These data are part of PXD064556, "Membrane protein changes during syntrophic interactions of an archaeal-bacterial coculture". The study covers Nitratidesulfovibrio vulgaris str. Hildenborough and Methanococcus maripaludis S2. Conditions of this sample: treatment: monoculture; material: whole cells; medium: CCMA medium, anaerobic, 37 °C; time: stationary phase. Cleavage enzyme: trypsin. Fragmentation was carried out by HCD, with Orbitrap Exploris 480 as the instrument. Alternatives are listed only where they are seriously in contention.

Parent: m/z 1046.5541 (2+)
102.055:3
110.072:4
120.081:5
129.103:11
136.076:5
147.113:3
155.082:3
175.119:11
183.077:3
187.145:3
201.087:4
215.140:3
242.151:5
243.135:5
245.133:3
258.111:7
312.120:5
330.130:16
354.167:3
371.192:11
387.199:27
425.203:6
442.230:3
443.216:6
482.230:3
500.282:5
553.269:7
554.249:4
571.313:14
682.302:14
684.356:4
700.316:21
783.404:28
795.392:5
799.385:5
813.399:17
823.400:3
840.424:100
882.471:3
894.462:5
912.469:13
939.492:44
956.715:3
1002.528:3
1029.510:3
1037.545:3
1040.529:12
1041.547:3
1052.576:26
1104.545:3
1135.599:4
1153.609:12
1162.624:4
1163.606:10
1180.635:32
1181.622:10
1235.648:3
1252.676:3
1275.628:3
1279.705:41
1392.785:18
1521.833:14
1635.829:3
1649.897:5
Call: EAELQEIVQLVGPDALPDR [secure, 99%]
Modified residues: none
Molecular formula: C91H150N24O32
Mass error: +4.2 ppm
Explained intensity: 85%
Backbone bonds with an ion: 14 of 18
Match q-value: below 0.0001
Species: Methanococcus maripaludis
Observed mass: 2091.094 Da
Order taken from the database: E1-A2, P13-A15, P17-D18
Ions assigned: [(840.42, "y8"), (939.49, "y9"), (1279.71, "y12"), (1180.64, "y11"), (783.40, "y7"), (387.20, "y3"), (1052.58, "y10"), (700.32, "b6"), (1392.79, "y13"), (813.40, "b7"), (330.13, "b3"), (1521.83, "y14"), (682.30, "b6-H2O"), (912.47, "b8"), (1040.53, "b9"), (1153.61, "b10"), (371.19, "ELQ internal"), (175.12, "y1"), (1163.61, "y11-NH3"), (258.11, "QE internal"), (553.27, "b5-H2O"), (443.22, "b4"), (425.20, "b4-H2O"), (1649.90, "y15"), (894.46, "b8-H2O"), (795.39, "b7-H2O"), (243.14, "EL internal"), (312.12, "b3-H2O"), (500.28, "y4"), (242.15, "LQ internal"), (201.09, "b2"), (554.25, "b5-NH3"), (1162.62, "y11-H2O"), (1135.60, "b10-H2O"), (183.08, "b2-H2O"), (1037.55, "parent-H2O++"), (823.40, "y8-NH3"), (215.14, "EL-CO internal"), (102.06, "a1"), (155.08, "GP internal"), (442.23, "AELQ internal"), (1252.68, "b11"), (1235.65, "b11-NH3")]